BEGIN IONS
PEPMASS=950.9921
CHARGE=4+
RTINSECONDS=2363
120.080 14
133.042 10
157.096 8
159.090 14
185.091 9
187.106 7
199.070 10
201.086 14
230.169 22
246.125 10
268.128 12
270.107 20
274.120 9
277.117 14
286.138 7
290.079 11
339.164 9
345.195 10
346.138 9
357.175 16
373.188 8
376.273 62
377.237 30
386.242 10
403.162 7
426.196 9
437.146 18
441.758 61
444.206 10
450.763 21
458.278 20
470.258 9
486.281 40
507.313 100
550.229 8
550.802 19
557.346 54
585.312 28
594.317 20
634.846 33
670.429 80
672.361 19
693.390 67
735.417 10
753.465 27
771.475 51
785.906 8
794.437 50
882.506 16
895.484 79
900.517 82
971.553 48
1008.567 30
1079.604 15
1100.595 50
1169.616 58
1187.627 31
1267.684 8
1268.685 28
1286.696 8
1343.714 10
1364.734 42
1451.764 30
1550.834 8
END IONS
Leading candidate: [+229.1629]-DIVLTEAESVGSSAIFEC[+57.0215]LVSPSTAITTWMK[+229.1629]
Confidence: 99%
Competing matches: none
Mods: a TMT 6/10/11-plex tag on the N-terminus, carbamidomethylation on C18 and a TMT 6/10/11-plex tag on K31; Calculated mass: 3799.9670 Da; Precursor mass error: -7.3 ppm; Share of listed intensity explained: 78%; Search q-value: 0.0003; Measured neutral mass: 3799.939 Da
Identified fragments: immonium F (120.080), immonium C(cam) (133.042), internal-VG (157.096), immonium W (159.090), internal-SP (185.091), internal-SV (187.106), internal-EA (201.086), tag ion (230.169), internal-C[+57.0215]L-CO (246.125), internal-PST-H2O (268.128), internal-C[+57.0215]L (274.120), internal-FE (277.117), internal-PST (286.138), internal-EC[+57.0215] (290.079), b1 (345.195), internal-PSTA (357.175), internal-C[+57.0215]LV (373.188), y1 (376.273), internal-EC[+57.0215]L (403.162), internal-FEC[+57.0215] (437.146), b2 (458.278), internal-PSTAI (470.258), y2 (507.313), internal-IFEC[+57.0215] (550.229), b3 (557.346), b4 (670.429), y3 (693.390), b5-H2O (753.465), b5 (771.475), y4 (794.437), b6-H2O (882.506), y5 (895.484), b6 (900.517), b7 (971.553), y6 (1008.567), y7 (1079.604), b8 (1100.595), b9-H2O (1169.616), b9 (1187.627), y9 (1267.684), b10-H2O (1268.685), b10 (1286.696), b11 (1343.714), y10 (1364.734), y11 (1451.764), y12 (1550.834)

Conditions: Digestion of the proteins employed trypsin. The experiment used HCD for fragmentation.